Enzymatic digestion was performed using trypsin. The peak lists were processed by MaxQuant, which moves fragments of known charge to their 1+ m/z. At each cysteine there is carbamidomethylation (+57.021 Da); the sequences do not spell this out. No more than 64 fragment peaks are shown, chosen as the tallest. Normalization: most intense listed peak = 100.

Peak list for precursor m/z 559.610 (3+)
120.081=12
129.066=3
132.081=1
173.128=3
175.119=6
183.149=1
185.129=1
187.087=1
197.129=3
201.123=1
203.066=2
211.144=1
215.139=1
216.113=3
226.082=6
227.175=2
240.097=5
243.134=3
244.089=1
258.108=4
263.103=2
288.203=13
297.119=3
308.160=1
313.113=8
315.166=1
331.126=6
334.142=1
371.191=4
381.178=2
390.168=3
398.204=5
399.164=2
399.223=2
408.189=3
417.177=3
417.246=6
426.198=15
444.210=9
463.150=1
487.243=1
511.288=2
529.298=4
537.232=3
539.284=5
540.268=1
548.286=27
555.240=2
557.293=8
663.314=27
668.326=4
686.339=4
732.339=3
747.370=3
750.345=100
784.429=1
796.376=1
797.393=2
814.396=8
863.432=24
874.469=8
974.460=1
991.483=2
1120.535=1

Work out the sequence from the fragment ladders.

Since the precursor at m/z 559.610 has charge 3+, its neutral mass is 1675.808 Da.

Beginning at water plus a proton (19.018), read the y ions from the C-terminus:
y1 175.119: +156.101 = R
y2 288.203: +113.084 = L/I
y3 417.246: +129.043 = E
y4 548.286: +131.040 = M
y5 663.314: +115.028 = D
y6 750.345: +87.031 = S
y7 863.432: +113.087 = L/I
y8 991.483: +128.051 = Q
y9 1120.535: +129.052 = E
What is left from the last y ion to MH+: 556.28 = unidentified residues

b ions, from the N-terminus, starting at a proton (1.007):
b? 331.126: +330.119 = unidentified residues
b? 444.210: +113.084 = L/I
b? 557.293: +113.083 = L/I
b? 686.339: +129.046 = E
b? 814.396: +128.057 = Q

The steps fix <gap 330.119>LLEQLSDMELR, where a mass stands for residues that they leave open. Leu and Ile weigh the same, so both are written L.

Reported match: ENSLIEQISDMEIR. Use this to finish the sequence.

ENS accounts for the 330.119 gap (calc. 330.118).
Calculated mass 1675.809 Da; observed 1675.808 Da.

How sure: firm, 99%
Peaks accounted for: 173.13 int(SL-CO), 175.12 y(1), 201.12 int(SL), 203.07 int(SD), 215.14 int(IE-CO), 226.08 b(2)-H2O, 227.18 int(LI), 240.10 int(EQ-H2O), 243.13 int(IE), 258.11 int(EQ), 288.20 y(2), 313.11 b(3)-H2O, 315.17 int(NSL), 331.13 b(3), 371.19 int(IEQ), 417.25 y(3), 426.20 b(4)-H2O, 444.21 b(4), 463.15 int(SDME), 487.24 y(8)-H2O 2+, 529.30 a(5), 539.28 b(5)-H2O, 540.27 b(5)-NH3, 548.29 y(4), 557.29 b(5), 663.31 y(5), 668.33 b(6)-H2O, 686.34 b(6), 732.34 y(6)-H2O, 750.35 y(6), 796.38 b(7)-H2O, 814.40 b(7), 863.43 y(7), 974.46 y(8)-NH3, 991.48 y(8), 1120.54 y(9)